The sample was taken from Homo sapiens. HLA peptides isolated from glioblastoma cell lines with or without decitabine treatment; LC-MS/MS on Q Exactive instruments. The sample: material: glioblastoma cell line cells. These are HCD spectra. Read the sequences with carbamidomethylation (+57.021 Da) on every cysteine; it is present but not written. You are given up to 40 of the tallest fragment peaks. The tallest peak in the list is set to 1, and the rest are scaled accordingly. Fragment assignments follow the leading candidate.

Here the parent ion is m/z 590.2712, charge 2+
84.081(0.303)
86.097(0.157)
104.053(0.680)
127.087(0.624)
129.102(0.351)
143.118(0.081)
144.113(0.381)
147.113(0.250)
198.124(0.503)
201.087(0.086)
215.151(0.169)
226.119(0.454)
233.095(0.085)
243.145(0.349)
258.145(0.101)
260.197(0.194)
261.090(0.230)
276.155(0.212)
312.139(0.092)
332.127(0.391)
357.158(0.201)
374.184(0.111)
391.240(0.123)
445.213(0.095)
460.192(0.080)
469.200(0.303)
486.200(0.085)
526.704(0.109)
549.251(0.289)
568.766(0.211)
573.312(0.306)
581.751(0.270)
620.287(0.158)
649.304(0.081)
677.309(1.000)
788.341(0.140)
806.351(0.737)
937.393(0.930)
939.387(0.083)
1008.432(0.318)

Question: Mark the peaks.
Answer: {"y(1)": 147.113, "y(2)": 276.155, "y(5)": 549.251, "y(6)": 620.287, "y(7)": 677.309, "y(8)": 806.351, "y(9)": 937.393, "y(9)^2": 469.200, "y(10)": 1008.432, "b(2)": 243.145, "b(3)": 374.184, "y(1)-H2O": 129.102, "y(2)-H2O": 258.145, "y(8)-H2O": 788.341, "y(9)-H2O^2": 460.192, "b(2)-NH3": 226.119, "b(3)-NH3": 357.158, "b(4)-NH3": 486.200, "a(1)": 144.113, "a(2)": 215.151, "precursor-NH3^2": 581.751, "int ME-CO": 233.095, "int ME": 261.090, "int AME": 332.127, "Imm-K-NH3": 84.081, "Imm-M": 104.053}

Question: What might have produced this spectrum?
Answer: [Carbamyl]-KAMEGAGTDEK
Est. probability: 0.98

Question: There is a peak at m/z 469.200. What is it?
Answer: m/z 469.200, ion y(9)^2, the last 9 residues (MEGAGTDEK), charge 2+.

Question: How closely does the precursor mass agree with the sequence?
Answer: The calculated value is m/z 590.2692, and the resulting error is +3.5 ppm.